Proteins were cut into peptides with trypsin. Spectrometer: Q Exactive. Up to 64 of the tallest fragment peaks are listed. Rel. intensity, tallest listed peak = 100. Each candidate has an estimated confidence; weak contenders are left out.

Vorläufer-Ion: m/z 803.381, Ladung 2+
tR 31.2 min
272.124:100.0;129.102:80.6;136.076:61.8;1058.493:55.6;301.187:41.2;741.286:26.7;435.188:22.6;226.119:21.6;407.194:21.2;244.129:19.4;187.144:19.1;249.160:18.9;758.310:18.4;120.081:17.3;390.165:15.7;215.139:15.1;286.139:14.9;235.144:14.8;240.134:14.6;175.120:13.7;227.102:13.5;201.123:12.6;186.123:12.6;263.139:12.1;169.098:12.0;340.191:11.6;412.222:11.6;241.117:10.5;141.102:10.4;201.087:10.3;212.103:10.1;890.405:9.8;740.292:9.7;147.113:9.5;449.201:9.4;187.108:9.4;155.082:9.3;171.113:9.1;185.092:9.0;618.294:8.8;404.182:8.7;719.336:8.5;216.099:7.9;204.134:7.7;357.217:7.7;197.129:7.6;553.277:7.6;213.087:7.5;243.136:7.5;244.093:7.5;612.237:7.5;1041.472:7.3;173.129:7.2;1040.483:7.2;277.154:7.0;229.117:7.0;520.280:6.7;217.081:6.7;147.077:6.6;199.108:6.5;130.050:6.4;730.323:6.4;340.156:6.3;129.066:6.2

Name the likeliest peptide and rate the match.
{"GDVYIPAGNTGMEPGK": "99%"}

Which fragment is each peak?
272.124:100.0 b3;129.102:80.6 y1-H2O;136.076:61.8 Y immonium;1058.493:55.6 y11;301.187:41.2 y3;741.286:26.7 unassigned;435.188:22.6 b4;226.119:21.6 int(PAG);407.194:21.2 a4;244.129:19.4 a3;187.144:19.1 unassigned;249.160:18.9 unassigned;758.310:18.4 unassigned;120.081:17.3 unassigned;390.165:15.7 unassigned;215.139:15.1 unassigned;286.139:14.9 unassigned;235.144:14.8 unassigned;240.134:14.6 unassigned;175.120:13.7 unassigned;227.102:13.5 unassigned;201.123:12.6 unassigned;186.123:12.6 y2-H2O;263.139:12.1 unassigned;169.098:12.0 unassigned;340.191:11.6 unassigned;412.222:11.6 y4-H2O;241.117:10.5 unassigned;141.102:10.4 unassigned;201.087:10.3 unassigned;212.103:10.1 unassigned;890.405:9.8 y9;740.292:9.7 unassigned;147.113:9.5 y1;449.201:9.4 unassigned;187.108:9.4 y2-NH3;155.082:9.3 unassigned;171.113:9.1 unassigned;185.092:9.0 unassigned;618.294:8.8 y6;404.182:8.7 unassigned;719.336:8.5 y7;216.099:7.9 unassigned;204.134:7.7 y2;357.217:7.7 unassigned;197.129:7.6 unassigned;553.277:7.6 unassigned;213.087:7.5 unassigned;243.136:7.5 unassigned;244.093:7.5 unassigned;612.237:7.5 unassigned;1041.472:7.3 y11-NH3;173.129:7.2 unassigned;1040.483:7.2 y11-H2O;277.154:7.0 unassigned;229.117:7.0 unassigned;520.280:6.7 unassigned;217.081:6.7 unassigned;147.077:6.6 unassigned;199.108:6.5 unassigned;130.050:6.4 unassigned;730.323:6.4 unassigned;340.156:6.3 unassigned;129.066:6.2 unassigned

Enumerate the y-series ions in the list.
y1, y2, y3, y6, y7, y9 and y11.

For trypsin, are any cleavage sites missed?
None present.

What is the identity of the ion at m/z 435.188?
The peak at m/z 435.188 is b4: the first 4 residues (GDVY), charge 1+.